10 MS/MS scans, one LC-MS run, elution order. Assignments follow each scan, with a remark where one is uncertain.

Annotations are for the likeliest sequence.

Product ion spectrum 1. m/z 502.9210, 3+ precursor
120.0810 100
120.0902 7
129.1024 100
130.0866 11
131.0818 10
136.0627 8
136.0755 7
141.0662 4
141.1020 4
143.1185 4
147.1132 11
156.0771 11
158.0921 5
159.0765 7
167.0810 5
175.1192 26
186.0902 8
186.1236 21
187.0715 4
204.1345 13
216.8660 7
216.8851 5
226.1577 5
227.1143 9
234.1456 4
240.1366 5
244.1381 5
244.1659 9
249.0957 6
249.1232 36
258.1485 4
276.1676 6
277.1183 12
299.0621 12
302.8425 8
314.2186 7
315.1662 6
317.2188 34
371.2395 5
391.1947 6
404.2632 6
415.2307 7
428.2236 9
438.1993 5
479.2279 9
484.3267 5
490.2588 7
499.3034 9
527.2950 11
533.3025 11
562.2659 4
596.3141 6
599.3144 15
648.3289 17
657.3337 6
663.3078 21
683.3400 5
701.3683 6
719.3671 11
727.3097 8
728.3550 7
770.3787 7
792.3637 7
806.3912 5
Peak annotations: y1 +R 175.1192 | y2 +T 276.1676 | y3 +K 404.2632 | y4 +E 533.3025 | y5 +D 648.3289 | y6 +A 719.3671 | y7 +S 806.3912 | b2 +SR 244.1381 | b4 +PS 428.2236 | b5 +V 527.2950 | b7 +SS 701.3683 | y1-NH3 158.0921 | y4-H2O 2+ 258.1485 | b2-NH3 227.1143 | b6-H2O 596.3141 | b7-H2O 683.3400 | b8-H2O 770.3787
Best candidate: SRPSVSSSADEKTR
Estimated probability: 99%
Next best: none close
Error: -1.5 ppm
Intensity explained: 19%
Neutral mass: 1505.741 Da

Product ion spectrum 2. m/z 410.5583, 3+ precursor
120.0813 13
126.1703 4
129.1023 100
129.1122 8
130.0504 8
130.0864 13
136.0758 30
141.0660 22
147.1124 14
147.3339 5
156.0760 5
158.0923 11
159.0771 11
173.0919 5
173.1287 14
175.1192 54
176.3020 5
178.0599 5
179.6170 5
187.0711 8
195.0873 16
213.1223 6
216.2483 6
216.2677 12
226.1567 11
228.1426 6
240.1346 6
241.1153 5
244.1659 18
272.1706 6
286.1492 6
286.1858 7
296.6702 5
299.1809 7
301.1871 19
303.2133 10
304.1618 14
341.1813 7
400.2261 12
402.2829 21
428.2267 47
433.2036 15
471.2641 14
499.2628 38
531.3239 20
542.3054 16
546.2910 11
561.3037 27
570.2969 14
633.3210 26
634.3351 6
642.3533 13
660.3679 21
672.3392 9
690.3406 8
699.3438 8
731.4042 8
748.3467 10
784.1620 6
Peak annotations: y1 +R 175.1192 | y2 +K 303.2133 | y3 +V 402.2829 | y4 +E 531.3239 | y5 +E 660.3679 | y6 +A 731.4042 | b2 +RA 228.1426 | b3 +A 299.1809 | b4 +E 428.2267 | b5 +A 499.2628 | b6 +A 570.2969 | b7 +E 699.3438 | y1-NH3 158.0923 | y2-NH3 286.1858 | y5-H2O 642.3533 | a1 129.1122 | a5 471.2641 | a6 542.3054
Best candidate: RAAEAAEEVKR
Estimated probability: 99%
Next best: none close
Error: +0.5 ppm
Intensity explained: 38%
Neutral mass: 1228.653 Da
Apparently also in the isolation window: KEPYGPK [z=2] - y1 147.1124 | y2 244.1659 | y3 301.1871 | y5 561.3037 | b6 672.3392 | y6 690.3406

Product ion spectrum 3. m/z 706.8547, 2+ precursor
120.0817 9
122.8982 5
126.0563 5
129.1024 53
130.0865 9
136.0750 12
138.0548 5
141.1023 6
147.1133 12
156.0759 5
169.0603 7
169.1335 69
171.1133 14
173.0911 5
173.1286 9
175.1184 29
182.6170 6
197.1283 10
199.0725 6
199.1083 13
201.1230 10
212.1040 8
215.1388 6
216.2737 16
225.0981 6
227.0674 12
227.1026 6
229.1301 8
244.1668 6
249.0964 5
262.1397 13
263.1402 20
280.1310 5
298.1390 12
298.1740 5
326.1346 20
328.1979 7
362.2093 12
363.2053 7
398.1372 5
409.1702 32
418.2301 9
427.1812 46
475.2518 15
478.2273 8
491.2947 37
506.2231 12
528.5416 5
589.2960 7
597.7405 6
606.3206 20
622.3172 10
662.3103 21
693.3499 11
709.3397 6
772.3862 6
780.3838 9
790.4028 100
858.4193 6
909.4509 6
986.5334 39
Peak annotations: -
Best candidate: no reliable match
Neutral mass: 1411.695 Da

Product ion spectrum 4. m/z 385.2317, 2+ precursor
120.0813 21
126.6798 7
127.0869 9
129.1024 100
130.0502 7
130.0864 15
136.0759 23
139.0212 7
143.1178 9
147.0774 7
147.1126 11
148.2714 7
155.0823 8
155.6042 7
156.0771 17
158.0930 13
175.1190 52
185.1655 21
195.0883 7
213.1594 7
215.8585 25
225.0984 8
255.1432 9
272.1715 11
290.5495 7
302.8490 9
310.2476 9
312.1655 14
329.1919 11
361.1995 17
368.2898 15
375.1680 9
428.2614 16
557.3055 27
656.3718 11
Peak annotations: y1 +R 175.1190 | y2 +P 272.1715 | y3 +G 329.1919 | y4 +V 428.2614 | y5 +E 557.3055 | y6 +V 656.3718 | b2 +IV 213.1594 | y1-NH3 158.0930 | y2-NH3 255.1432 | y3-NH3 312.1655 | a2 185.1655
Best candidate: IVEVGPR
Estimated probability: 95%
Next best: none close
Error: -0.7 ppm
Intensity explained: 35%
Neutral mass: 768.449 Da

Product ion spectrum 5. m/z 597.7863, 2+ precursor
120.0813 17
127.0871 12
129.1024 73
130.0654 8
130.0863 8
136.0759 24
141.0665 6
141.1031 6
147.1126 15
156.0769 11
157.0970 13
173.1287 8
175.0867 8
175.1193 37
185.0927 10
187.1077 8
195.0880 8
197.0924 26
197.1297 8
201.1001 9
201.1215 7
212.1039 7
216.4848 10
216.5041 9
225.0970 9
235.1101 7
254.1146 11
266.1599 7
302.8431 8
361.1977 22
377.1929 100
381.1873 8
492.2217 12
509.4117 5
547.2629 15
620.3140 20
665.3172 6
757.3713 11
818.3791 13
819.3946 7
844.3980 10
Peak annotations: -
Best candidate: unassigned
Neutral mass: 1193.558 Da

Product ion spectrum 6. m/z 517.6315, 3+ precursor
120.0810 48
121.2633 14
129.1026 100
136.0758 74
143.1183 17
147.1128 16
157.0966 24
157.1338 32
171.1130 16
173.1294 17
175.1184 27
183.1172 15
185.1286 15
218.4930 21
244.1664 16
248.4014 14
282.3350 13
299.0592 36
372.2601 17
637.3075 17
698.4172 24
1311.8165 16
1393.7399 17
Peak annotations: -
Best candidate: no reliable match
Neutral mass: 1549.873 Da

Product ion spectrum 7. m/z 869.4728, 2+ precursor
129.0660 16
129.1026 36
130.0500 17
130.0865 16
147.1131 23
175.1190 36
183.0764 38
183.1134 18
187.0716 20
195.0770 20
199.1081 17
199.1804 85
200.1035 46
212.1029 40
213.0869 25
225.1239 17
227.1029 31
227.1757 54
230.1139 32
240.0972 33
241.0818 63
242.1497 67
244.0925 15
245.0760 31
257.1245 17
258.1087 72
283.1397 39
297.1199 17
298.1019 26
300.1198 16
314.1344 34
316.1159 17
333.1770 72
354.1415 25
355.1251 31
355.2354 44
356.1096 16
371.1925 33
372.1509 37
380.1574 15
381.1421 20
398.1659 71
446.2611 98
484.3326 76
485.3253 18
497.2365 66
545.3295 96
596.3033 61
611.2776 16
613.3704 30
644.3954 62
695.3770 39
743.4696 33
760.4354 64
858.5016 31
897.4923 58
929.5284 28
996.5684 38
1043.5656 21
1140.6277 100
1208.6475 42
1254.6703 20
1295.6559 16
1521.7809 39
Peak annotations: -
Best candidate: unknown
Neutral mass: 1736.931 Da
Some peaks fit a peptide that may have been co-isolated: AQQGEEEDEAPESPDVHFEPVIR [z=3] - y1 175.1190 | b2 200.1035 | y5 613.3704 | y6 760.4354 | y7 897.4923 | y8 996.5684 | y10 1208.6475

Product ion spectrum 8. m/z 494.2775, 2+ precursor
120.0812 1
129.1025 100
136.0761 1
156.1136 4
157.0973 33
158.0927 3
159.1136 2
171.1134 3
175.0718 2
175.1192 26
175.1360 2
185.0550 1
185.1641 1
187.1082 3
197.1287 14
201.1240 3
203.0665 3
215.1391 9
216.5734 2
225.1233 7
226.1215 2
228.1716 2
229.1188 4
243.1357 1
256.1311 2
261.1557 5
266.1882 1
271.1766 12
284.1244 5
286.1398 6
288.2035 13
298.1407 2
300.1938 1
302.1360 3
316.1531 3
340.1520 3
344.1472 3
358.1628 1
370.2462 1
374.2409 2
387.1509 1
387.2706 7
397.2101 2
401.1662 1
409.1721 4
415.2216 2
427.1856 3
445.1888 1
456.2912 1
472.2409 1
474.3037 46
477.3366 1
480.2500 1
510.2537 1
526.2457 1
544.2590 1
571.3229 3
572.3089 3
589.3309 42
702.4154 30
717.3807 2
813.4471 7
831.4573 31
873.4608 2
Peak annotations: y1 +R 175.1192 | y2 +I 288.2035 | y3 +V 387.2706 | b2 +VT 201.1240 | b3 +D 316.1531 | b4 +V 415.2216 | b5 +E 544.2590 | b8 +GVI 813.4471 | y1-NH3 158.0927 | y2-NH3 271.1766 | y3-NH3 370.2462 | b3-H2O 298.1407 | b4-H2O 397.2101 | b5-H2O 526.2457
Best candidate: VTDVEGVIR
Estimated probability: 85%
Next best: none close
Error: +0.8 ppm
Intensity explained: 17%
Neutral mass: 986.540 Da

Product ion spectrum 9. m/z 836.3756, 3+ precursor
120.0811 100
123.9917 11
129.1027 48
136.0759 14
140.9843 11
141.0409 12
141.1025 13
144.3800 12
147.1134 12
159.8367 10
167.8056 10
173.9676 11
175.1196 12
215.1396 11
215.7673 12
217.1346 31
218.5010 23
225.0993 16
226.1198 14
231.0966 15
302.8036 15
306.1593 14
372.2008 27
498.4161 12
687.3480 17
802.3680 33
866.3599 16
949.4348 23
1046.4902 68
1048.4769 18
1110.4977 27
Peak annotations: -
Best candidate: no confident match
Neutral mass: 2506.105 Da

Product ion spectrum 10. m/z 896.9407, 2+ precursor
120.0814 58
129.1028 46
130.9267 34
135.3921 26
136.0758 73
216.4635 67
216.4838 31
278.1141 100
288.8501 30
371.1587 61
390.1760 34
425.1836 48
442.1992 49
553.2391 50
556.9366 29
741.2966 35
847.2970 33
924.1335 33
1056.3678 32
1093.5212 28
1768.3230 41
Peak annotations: -
Best candidate: unknown
Neutral mass: 1791.867 Da

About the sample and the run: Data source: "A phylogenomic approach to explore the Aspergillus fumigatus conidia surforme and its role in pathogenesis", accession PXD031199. The sample was digested using trypsin. Instrument = Q Exactive HF.